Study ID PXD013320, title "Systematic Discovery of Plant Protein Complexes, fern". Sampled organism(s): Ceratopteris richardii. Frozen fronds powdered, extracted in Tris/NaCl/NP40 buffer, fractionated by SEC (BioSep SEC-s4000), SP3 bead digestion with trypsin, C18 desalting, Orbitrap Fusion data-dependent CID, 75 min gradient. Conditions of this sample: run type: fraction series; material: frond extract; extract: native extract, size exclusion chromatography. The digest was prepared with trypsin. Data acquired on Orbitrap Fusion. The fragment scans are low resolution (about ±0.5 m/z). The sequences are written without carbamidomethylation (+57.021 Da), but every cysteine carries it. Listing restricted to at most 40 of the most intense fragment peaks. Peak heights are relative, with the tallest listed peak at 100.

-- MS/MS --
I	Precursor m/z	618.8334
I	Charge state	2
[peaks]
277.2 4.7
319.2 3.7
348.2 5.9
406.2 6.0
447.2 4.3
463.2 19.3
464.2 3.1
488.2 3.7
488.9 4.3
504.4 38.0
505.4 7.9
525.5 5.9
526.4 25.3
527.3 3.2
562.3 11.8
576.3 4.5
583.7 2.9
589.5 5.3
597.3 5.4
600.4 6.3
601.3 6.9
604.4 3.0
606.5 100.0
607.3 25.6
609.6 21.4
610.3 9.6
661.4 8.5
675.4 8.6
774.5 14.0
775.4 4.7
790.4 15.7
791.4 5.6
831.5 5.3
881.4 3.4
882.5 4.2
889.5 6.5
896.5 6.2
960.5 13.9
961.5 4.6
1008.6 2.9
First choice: LYAVEVVGSGSR (almost certain, 99%)
PTMs: none
Elemental formula: C54H89N15O18
Cleavages seen: 8 of 11
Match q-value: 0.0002
Measured neutral mass: 1235.652 Da
Order not shown by the fragments: L1-Y2, G10-R12
Peaks accounted for:
609.6  precursor-H2O++
463.2  y_5
790.4  y_8
774.5  b_7
960.5  y_10
562.3  y_6
675.4  b_6
661.4  y_7
889.5  y_9
406.2  y_4
348.2  b_3
791.4  y_8 isotope
831.5  b_8
775.4  b_7 isotope
277.2  b_2
961.5  y_10 isotope
576.3  b_5
447.2  b_4
319.2  y_3
464.2  y_5 isotope